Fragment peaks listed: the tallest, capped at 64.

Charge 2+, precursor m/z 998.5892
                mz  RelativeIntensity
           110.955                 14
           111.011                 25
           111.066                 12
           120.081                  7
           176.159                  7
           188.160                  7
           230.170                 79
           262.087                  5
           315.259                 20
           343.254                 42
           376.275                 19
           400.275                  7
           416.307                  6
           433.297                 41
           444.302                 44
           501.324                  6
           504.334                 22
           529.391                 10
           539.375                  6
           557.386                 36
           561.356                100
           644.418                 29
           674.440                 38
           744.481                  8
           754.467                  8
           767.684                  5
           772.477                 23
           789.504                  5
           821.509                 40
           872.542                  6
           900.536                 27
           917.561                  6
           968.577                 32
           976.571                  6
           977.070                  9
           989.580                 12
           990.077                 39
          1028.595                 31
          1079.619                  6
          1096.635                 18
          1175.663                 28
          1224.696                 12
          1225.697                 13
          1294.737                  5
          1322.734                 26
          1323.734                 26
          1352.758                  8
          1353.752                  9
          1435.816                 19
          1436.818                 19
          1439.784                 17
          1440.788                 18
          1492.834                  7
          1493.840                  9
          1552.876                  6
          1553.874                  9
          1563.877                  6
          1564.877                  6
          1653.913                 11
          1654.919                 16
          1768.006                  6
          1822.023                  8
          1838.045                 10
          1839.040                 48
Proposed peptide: [+229.1629]-LTLSQQQFFIGAGK[+229.1629] 0.99
Calculated mass: 1995.1559 Da
Error: +4.0 ppm
Matched intensity: 84%
Bonds covered: 13 of 13
Measured neutral mass: 1995.164 Da
Peak identities:
120.08	imm. F
230.17	intact tag
315.26	a1
343.25	b1
376.28	y1
416.31	a2
433.30	y2
444.30	b2
504.33	y3
529.39	a3
539.38	b3-H2O
557.39	b3
561.36	y4
644.42	b4
674.44	y5
744.48	a5
754.47	b5-H2O
772.48	b5
821.51	y6
872.54	a6
900.54	b6
968.58	y7
989.58	parent-H2O²⁺
990.08	parent-NH3²⁺
1028.60	b7
1079.62	y8-NH3
1096.64	y8
1175.66	b8
1224.70	y9
1225.70	y9+i
1294.74	a9
1322.73	b9
1323.73	b9+i
1352.76	y10
1353.75	y10+i
1435.82	b10
1436.82	b10+i
1439.78	y11
1440.79	y11+i
1492.83	b11
1493.84	b11+i
1552.88	y12
1553.87	y12+i
1563.88	b12
1564.88	b12+i
1653.91	y13
1654.92	y13+i

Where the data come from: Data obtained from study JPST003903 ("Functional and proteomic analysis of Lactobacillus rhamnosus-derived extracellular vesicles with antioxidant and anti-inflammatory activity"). The sample comes from Lacticaseibacillus rhamnosus. Experimental condition: strain: BS-Pro-8 (KCTC 15876BP); material: bacterial vesicles (extracellular vesicles and cell-derived vesicles, pooled); method: TMT 6-plex, nano-LC C18, Orbitrap Exploris 480; tmt channels: extracellular vesicles and cell-derived vesicles. Cleavage enzyme: trypsin. Tandem mass spectra were obtained by HCD.